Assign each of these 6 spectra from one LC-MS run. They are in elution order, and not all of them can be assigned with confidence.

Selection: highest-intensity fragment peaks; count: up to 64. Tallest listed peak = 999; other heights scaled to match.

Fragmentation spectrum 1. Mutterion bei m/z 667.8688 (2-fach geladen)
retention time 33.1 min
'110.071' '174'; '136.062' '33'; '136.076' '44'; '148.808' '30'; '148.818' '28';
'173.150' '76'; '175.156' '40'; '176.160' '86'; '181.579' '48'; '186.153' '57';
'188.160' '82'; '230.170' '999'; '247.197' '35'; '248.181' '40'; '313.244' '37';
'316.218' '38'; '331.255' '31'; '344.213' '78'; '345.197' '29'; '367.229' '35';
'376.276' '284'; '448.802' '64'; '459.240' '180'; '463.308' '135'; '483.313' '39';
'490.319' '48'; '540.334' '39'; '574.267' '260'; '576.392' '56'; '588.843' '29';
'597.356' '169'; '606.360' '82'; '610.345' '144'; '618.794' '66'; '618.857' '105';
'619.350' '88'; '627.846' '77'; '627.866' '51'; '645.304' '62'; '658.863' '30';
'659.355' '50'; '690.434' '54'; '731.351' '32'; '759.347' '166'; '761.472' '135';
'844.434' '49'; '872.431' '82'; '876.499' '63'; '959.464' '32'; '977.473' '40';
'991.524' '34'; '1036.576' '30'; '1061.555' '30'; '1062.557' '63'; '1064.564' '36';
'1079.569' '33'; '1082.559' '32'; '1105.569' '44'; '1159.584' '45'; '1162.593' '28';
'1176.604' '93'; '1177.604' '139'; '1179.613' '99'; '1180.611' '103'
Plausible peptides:
1. (tmt)-NDDANLSK(tmt) (prob. 99%)
Chemical formula: C50[13C]8H97N13[15N]2O20; Monoisotopic mass: 1333.7243 Da; Intensity explained: 51%; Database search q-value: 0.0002
Assignments:
230.170: cleaved tag
316.218: a1
344.213: b1
376.276: y1
459.240: b2
463.308: y2
574.267: b3
576.392: y3
645.304: b4
658.863: prec-H2O++
659.355: prec-NH3++
690.434: y4
731.351: a5
759.347: b5
761.472: y5
844.434: a6
872.431: b6
876.499: y6
959.464: b7
991.524: y7

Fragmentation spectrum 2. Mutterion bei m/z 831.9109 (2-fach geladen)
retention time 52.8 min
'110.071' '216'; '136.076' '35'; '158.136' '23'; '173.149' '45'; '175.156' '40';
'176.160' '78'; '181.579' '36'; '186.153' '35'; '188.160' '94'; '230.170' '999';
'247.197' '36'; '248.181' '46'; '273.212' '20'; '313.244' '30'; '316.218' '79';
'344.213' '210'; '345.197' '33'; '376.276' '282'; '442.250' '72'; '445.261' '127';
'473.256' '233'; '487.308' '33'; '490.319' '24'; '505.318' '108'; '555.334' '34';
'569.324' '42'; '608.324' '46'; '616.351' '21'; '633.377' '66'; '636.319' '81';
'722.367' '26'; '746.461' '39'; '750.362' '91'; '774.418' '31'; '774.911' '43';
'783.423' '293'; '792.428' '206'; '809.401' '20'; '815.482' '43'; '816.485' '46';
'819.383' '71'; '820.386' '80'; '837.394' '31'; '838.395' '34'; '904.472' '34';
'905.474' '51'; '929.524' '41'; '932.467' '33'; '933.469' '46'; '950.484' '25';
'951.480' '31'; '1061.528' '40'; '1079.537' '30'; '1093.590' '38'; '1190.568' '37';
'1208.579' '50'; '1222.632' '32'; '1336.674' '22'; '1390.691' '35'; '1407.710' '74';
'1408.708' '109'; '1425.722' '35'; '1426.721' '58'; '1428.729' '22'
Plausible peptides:
1. (tmt)-NEYNS(ph)LQEK(tmt) (prob. 99%)
Chemical formula: C63[13C]8H114N15[15N]2O26P; Monoisotopic mass: 1661.8068 Da; Intensity explained: 53%; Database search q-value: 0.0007
Assignments:
136.076: Y immonium
230.170: cleaved tag
316.218: a1
344.213: b1
376.276: y1
445.261: a2
473.256: b2
487.308: y2-H2O
505.318: y2
608.324: a3
616.351: y3-NH3
633.377: y3
636.319: b3
722.367: a4
746.461: y4
750.362: b4
815.482: y5-H3PO4
819.383: b5-H3PO4
929.524: y6-H3PO4
932.467: b6-H3PO4
1190.568: y7

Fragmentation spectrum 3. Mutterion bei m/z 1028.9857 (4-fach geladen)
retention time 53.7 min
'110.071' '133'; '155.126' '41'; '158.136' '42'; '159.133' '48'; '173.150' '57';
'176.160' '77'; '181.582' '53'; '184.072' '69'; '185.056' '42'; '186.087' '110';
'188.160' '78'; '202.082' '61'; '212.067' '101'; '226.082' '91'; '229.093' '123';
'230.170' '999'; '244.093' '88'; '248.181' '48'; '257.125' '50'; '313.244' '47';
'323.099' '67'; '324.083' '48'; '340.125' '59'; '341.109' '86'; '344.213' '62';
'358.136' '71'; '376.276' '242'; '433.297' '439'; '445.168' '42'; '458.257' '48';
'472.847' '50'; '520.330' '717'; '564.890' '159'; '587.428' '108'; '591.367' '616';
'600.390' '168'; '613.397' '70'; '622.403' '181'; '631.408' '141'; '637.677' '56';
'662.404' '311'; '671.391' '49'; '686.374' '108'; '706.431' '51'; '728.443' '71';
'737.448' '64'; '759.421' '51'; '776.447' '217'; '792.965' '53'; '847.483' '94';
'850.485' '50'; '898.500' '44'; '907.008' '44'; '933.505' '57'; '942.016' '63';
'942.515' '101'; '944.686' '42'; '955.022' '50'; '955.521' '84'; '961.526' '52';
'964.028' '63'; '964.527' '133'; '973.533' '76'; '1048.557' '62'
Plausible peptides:
1. (tmt)-K(tmt)K(tmt)TT(ph)DET(ph)ENNNVENNEANGDSNANAASGK(tmt) (prob. 40%)
2. (tmt)-K(tmt)K(tmt)T(ph)TDET(ph)ENNNVENNEANGDSNANAASGK(tmt) (prob. 30%)
3. (tmt)-K(tmt)K(tmt)TT(ph)DETENNNVENNEANGDS(ph)NANAASGK(tmt) (prob. 10%)
4. (tmt)-K(tmt)K(tmt)T(ph)TDETENNNVENNEANGDS(ph)NANAASGK(tmt) (prob. 10%)
Positional isomers that this scan does not fully resolve.
Assignments for the first candidate:
184.072: int(SN-H2O)
186.087: int(AN)
202.082: int(SN)
226.082: int(EN-H2O)
229.093: int(NN)
230.170: cleaved tag
244.093: int(EN)
257.125: int(ANA)
340.125: int(ENN-H2O)
358.136: int(ENN)
376.276: y1
433.297: y2
472.847: b2++
520.330: y3
564.890: b4-H3PO4++
587.428: b1
591.367: y4
622.403: b5-H3PO4++
662.404: y5
671.391: b5++
759.421: y6-NH3
776.447: y6
847.483: y7
944.686: b2
961.526: y8
1048.557: y9

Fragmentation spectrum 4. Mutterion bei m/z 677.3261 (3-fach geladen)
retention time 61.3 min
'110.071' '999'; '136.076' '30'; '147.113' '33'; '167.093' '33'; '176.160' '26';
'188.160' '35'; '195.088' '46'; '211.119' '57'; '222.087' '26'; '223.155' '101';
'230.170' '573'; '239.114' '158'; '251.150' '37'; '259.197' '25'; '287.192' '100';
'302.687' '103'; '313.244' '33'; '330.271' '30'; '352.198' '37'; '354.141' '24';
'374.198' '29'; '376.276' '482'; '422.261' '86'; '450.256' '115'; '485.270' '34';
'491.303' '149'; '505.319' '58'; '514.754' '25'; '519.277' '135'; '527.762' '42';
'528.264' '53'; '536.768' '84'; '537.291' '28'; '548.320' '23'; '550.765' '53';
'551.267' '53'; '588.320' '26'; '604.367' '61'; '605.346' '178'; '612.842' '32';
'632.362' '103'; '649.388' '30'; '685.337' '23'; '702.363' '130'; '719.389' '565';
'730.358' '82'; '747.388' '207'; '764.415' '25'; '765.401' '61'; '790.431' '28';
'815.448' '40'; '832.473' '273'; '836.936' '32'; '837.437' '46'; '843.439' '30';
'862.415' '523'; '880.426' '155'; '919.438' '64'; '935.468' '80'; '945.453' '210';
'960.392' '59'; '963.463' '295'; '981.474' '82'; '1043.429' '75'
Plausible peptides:
1. (tmt)-GYS(ph)LDDTHINNDK(tmt) (prob. 99%)
Chemical formula: C78[13C]8H135N20[15N]2O32P; Monoisotopic mass: 2028.9559 Da; Intensity explained: 77%
Assignments:
110.071: H immonium
136.076: Y immonium
211.119: int(TH-CO)
223.155: int(HI-CO)
230.170: cleaved tag
239.114: int(TH)
251.150: int(HI)
259.197: a1
287.192: b1
352.198: int(THI)
354.141: int(DTH)
376.276: y1
422.261: a2
450.256: b2
485.270: y6++
491.303: y2
519.277: b3-H3PO4
550.765: b8-H3PO4++
551.267: b8-H3PO4++ isotope
588.320: y3-NH3
605.346: y3
632.362: b4-H3PO4
702.363: y4-NH3
719.389: y4
747.388: b5-H3PO4
815.448: y5-NH3
832.473: y5
862.415: b6-H3PO4
960.392: b6
963.463: b7-H3PO4
1043.429: b7-H2O

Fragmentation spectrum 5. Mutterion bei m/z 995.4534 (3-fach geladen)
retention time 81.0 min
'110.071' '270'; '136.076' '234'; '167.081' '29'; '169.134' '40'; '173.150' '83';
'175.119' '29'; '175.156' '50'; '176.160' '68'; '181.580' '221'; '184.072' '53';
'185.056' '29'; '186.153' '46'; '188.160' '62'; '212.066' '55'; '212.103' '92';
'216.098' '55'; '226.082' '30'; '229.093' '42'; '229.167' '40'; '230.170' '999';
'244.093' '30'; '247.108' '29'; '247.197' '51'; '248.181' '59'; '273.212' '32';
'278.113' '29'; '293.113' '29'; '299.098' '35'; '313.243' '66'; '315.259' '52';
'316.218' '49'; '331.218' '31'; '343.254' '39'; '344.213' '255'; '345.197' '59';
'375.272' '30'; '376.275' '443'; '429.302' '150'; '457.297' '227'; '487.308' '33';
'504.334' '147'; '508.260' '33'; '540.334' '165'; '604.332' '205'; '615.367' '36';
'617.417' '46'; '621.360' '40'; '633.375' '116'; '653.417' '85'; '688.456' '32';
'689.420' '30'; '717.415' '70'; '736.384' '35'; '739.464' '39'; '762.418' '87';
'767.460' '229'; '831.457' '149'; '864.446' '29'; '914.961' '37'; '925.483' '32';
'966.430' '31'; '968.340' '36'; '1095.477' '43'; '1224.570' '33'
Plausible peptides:
1. (tmt)-NIM(ox)INPNT(ph)NNEYDSNYEEQK(tmt) (prob. 40%)
2. (tmt)-NIM(ox)INPNTNNEYDS(ph)NYEEQK(tmt) (prob. 40%)
3. (tmt)-NIM(ox)INPNTNNEY(ph)DSNYEEQK(tmt) (prob. 20%)
Positional isomers that this scan does not fully resolve.
Assignments for the first candidate:
136.076: Y immonium
230.170: cleaved tag
316.218: a1
344.213: b1
376.275: y1
429.302: a2
457.297: b2
487.308: y2-NH3
504.334: y2
540.334: b3-CH4SO
604.332: b3
615.367: y3-H2O
633.375: y3
653.417: b4-CH4SO
689.420: a4
717.415: b4
762.418: y4
767.460: b5-CH4SO
831.457: b5
925.483: y5

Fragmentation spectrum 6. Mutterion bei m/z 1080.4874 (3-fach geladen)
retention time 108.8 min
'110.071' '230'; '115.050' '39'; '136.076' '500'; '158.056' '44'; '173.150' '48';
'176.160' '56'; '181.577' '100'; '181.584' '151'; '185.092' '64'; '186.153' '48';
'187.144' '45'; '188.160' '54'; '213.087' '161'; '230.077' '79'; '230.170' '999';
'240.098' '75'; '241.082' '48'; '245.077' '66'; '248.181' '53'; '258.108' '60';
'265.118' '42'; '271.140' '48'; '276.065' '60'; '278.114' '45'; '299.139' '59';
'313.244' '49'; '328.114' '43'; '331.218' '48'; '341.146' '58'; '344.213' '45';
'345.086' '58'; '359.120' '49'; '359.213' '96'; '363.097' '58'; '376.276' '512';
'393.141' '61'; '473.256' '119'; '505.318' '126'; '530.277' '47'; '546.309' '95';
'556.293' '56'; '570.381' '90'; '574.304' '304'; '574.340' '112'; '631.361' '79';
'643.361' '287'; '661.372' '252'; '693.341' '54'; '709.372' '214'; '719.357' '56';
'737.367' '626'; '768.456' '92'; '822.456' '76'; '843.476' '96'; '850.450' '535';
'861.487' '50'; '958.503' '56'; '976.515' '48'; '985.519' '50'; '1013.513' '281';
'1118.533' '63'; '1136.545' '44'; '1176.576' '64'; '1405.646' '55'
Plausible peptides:
1. (tmt)-ENTYIYYNDEQETLC(cam)DSISS(ph)EK(tmt) (prob. 75%)
2. (tmt)-ENTYIYYNDEQETLC(cam)DSIS(ph)SEK(tmt) (prob. 20%)
Positional isomers that this scan does not fully resolve.
Assignments for the first candidate:
136.076: Y immonium
230.077: int(ND)
230.170: cleaved tag
240.098: int(EQ-H2O)
245.077: int(DE)
258.108: int(EQ)
265.118: int(TY)
276.065: int(C(cam)D)
278.114: int(YN)
331.218: a1
345.086: int(C(cam)DS-H2O)
359.120: int(NDE)
359.213: b1
363.097: int(C(cam)DS)
376.276: y1
393.141: int(YND)
473.256: b2
505.318: y2
546.309: a3
556.293: b3-H2O
574.304: b3
574.340: y3-H3PO4
661.372: y4-H3PO4
709.372: a4
719.357: b4-H2O
737.367: b4
822.456: a5
850.450: b5
861.487: y6-H3PO4
976.515: y7-H3PO4
985.519: a6
1013.513: b6
1136.545: y8-H3PO4
1176.576: b7
1405.646: b9

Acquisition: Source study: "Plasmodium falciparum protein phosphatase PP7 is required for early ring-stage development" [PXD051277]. Source organism: Plasmodium falciparum 3D7. Experimental condition: strain: 3D7 DiCre PP7-HA:loxP; material: schizonts (saponin-lysed parasite pellet); medium: RPMI 1640 with Albumax II in human erythrocytes; extract: SMOAC phosphopeptide enrichment, basic reversed-phase fractionation; tmt channels: vehicle (DMSO) vs rapamycin-induced PP7 disruption, 5 each; fraction: fraction 4. Digestion: trypsin. Spectra were recorded on Orbitrap Eclipse using HCD fragmentation.